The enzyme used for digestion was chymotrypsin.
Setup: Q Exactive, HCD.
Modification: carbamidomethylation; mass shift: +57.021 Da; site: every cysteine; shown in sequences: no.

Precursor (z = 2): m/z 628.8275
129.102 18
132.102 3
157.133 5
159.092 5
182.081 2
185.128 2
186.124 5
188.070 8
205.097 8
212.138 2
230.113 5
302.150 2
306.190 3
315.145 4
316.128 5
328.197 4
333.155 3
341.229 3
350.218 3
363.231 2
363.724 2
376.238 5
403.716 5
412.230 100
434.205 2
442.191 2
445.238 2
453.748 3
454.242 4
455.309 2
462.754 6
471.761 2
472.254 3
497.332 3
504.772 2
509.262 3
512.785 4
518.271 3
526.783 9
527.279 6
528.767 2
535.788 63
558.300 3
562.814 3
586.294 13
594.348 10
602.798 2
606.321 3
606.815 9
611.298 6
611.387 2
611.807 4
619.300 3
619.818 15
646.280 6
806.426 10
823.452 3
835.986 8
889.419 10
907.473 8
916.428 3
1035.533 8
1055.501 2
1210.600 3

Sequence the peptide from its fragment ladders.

Precursor m/z = 628.8275, charge = 2+, neutral mass = 1255.640 Da.

With water plus a proton (19.018) as the starting point, the y ladder from the C-terminus reads:
y1 205.097: +186.079 = W
y2 333.155: +128.058 = Q
y3 434.205: +101.050 = T
y5 646.280: +212.075 = maybe D + P; order not shown
y7 916.428: +270.148 = maybe N + R; order not shown
Whole peptide (MH+) minus the last y ion: 340.22 = an unresolved gap

Stepping through the b ions from the N-terminus, beginning from a proton (1.007):
b2 185.128: +184.121 = maybe A + L/I; order not shown
b3 341.229: +156.101 = R
b4 497.332: +156.103 = R
b? 823.452: +326.120 = a gap consistent with Y + Y
(MH+ - H2O) less the final b ion: 415.19 = an unresolved gap

Between the cleavages of b 497.332 and y 646.280, by the precursor mass: 114.04 = N

These singly charged ions give only part of the sequence: [gap 184.121]RRN[gap 212.075]TQW.

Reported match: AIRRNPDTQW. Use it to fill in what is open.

Gap 184.121 -> AI (184.121)
Gap 212.075 -> PD (212.080)
The peptide's calculated mass is 1255.642 Da.

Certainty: 99%
Identified fragments:
- y1, 205.097
- y2, 333.155
- y3, 434.205
- y5, 646.280
- y7, 916.428
- b2, 185.128
- b3, 341.229
- b4, 497.332
- b5(2+), 306.190
- b7, 823.452
- b7(2+), 412.230
- b8(2+), 462.754
- b9(2+), 526.783
- y2-H2O, 315.145
- y2-NH3, 316.128
- y8-NH3, 1055.501
- b5-NH3, 594.348
- b7-NH3, 806.426
- b7-NH3(2+), 403.716
- b8-NH3, 907.473
- b8-H2O(2+), 453.748
- b8-NH3(2+), 454.242
- b9-NH3, 1035.533
- b9-NH3(2+), 518.271
- a2, 157.133
- precursor-H2O(2+), 619.818
- internal TQ, 230.113
- internal PDTQ, 442.191
- imm(W), 159.092